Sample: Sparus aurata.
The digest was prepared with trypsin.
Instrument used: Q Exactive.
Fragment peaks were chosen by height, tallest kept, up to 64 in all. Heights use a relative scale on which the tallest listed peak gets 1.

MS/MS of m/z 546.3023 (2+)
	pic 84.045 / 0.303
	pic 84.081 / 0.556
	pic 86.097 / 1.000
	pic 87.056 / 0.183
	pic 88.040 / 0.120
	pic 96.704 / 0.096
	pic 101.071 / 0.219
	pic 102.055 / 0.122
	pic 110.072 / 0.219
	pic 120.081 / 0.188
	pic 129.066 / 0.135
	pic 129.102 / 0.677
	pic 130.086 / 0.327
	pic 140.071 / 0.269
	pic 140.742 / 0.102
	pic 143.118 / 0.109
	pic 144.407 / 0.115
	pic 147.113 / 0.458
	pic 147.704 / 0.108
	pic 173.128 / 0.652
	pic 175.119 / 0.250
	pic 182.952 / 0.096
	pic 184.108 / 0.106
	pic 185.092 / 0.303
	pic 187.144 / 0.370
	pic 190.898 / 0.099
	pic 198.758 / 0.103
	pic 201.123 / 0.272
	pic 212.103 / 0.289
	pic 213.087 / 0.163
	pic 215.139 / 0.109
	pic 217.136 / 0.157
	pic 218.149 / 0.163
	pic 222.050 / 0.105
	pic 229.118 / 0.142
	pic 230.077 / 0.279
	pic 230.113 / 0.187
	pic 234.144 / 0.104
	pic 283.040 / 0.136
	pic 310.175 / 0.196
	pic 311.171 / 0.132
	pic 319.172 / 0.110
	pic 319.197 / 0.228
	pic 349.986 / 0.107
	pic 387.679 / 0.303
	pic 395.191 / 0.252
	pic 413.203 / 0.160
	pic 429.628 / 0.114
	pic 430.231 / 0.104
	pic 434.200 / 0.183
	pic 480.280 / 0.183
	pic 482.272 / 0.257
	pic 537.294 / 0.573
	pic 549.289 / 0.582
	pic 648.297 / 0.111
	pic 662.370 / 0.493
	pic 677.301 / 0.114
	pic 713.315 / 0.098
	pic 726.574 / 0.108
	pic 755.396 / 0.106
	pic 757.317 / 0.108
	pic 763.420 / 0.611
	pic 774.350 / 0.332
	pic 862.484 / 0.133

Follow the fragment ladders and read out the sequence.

The precursor at m/z 546.3023, charge 2+, has a neutral mass of 1090.590 Da.

y series | from C-terminus | start H2O + H+ (19.018):
y1 147.113: +128.095 = K
y2 218.149: +71.036 = A
y3 319.197: +101.048 = T
y5 549.289: +230.092 = possibly E + T, or M + V (order not shown)
y6 662.370: +113.081 = L/I
y7 763.420: +101.050 = T
y8 862.484: +99.064 = V
From the last y ion up to MH+: 229.11 = possibly Q + T (order not shown)

Series: b; read from: N-terminus; start: a proton (1.007):
b2 230.113: +229.106 = possibly Q + T (order not shown)
b4 430.231: +200.118 = possibly L/I + S, or T + V (order not shown)

Result: <229.106>VTL<230.092>TAK, incomplete where a mass is shown. Read L as L or I.

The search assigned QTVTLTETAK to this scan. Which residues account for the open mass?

QT weighs 229.106, for the gap of 229.106.
TE weighs 230.090, for the gap of 230.092.
The peptide's calculated mass is 1090.587 Da.

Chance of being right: 0.99
Identified fragments: 147.113: y1; 218.149: y2; 319.197: y3; 549.289: y5; 662.370: y6; 763.420: y7; 862.484: y8; 482.272: y9^2; 230.113: b2; 430.231: b4; 129.102: y1-H2O; 130.086: y1-NH3; 201.123: y2-NH3; 212.103: b2-H2O; 213.087: b2-NH3; 311.171: b3-H2O; 413.203: b4-NH3; 755.396: b7-H2O; 101.071: a1; 537.294: parent-H2O^2; 187.144: internal-TL-CO; 215.139: internal-TL; 84.045: immonium E-H2O; 84.081: immonium K-NH3; 86.097: immonium L/I; 102.055: immonium E